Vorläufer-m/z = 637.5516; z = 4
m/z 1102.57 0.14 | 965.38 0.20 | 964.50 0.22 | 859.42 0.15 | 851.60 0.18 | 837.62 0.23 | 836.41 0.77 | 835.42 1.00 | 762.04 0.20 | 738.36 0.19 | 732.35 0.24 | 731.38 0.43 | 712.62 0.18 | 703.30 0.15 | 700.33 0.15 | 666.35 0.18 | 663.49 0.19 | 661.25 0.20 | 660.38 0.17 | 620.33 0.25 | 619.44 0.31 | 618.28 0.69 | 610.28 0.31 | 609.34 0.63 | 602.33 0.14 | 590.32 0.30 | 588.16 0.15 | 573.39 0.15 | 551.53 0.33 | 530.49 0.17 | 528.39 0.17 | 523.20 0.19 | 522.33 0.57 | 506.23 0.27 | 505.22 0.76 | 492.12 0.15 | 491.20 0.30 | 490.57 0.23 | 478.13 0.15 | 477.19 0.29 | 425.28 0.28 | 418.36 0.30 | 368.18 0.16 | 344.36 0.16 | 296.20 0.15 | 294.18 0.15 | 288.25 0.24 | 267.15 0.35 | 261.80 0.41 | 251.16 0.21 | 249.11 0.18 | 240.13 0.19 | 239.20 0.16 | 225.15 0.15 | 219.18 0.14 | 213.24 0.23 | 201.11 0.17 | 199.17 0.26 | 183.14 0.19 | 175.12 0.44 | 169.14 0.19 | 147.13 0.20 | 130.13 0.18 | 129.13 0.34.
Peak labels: y1 +R = 175.12; y2 +L = 288.25; y3 +H = 425.28; y3^2 = 213.24; y4 +P = 522.33; y4^2 = 261.80; y5 +S = 609.34; y6 +E = 738.36; y7 +P = 835.42; y7^2 = 418.36; y8 +E = 964.50; y9^2 +H = 551.53; y11^2 +SH = 663.49; b2 +(pyro)-QQ = 240.13; b3 +Q = 368.18; b4 +H = 505.22; b5 +L = 618.28; b6 +L = 731.38; b7 +Q = 859.42; a5 = 590.32; b4 M+1 = 506.23; y4 M+1 = 523.20; y5 M+1 = 610.28; b5 M+1 = 619.44; b6 M+1 = 732.35
Top candidate: (pyro)-QQQHLLQS(ph)PVSHHEPESPHLR - 0.95
Modifications: cyclisation to pyroglutamate on the N-terminus and phosphorylation on S8 | Formula: C107H164N35O36P | Calculated monoisotopic mass: 2546.1816 Da | Precursor mass error: -1.7 ppm | Bonds covered: 16 of 20 | Protein match: Brefeldin A-inhibited guanine nucleotide-exchange protein 1 (Arfgef1, G3X9K3) | Location: 227-247 | Measured neutral mass: 2546.177 Da

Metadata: Sampled organism(s): Mus musculus. Experimental condition: material: spinal cord lysate; extract: SDS-PAGE gel slice, in-gel trypsin digest. Instrument of acquisition: Orbitrap Fusion Lumos. Fragment tolerance: 0.5 m/z.